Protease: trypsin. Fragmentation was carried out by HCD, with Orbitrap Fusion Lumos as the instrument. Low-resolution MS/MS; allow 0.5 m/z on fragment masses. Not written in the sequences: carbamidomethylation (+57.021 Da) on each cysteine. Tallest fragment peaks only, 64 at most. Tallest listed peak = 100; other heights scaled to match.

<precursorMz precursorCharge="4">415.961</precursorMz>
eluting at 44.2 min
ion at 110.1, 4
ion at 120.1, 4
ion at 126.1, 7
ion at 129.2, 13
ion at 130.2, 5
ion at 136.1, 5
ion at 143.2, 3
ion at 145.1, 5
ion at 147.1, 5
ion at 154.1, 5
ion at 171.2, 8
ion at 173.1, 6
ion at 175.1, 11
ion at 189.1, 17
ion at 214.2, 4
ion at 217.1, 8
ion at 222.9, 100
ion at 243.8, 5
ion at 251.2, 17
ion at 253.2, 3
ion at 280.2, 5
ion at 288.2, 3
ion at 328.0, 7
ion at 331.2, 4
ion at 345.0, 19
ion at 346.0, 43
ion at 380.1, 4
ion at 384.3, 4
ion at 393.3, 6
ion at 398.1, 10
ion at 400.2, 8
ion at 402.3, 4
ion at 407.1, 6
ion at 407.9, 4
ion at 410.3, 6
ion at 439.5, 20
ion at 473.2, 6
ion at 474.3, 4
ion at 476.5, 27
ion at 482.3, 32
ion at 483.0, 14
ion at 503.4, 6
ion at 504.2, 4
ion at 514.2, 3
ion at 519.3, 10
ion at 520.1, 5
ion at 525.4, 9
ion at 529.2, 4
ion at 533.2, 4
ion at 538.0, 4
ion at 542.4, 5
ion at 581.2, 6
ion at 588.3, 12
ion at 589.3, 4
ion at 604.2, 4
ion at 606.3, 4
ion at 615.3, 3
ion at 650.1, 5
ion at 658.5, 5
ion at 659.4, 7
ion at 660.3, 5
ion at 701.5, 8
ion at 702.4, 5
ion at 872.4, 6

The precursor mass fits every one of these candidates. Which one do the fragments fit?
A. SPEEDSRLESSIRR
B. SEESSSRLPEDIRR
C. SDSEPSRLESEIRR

Candidate B. Count the b and y ions that match: 5 for A, 15 for B and 7 for C.

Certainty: 0.99
Peak annotations:
  175.1 y1+
  331.2 y2+
  222.9 y3++
  345.0 y5++
  658.5 y11++
  482.3 y12+++
  525.4 y13+++
  217.1 b2+
  346.0 b3+
  476.5 y12-H2O+++
  189.1 a2+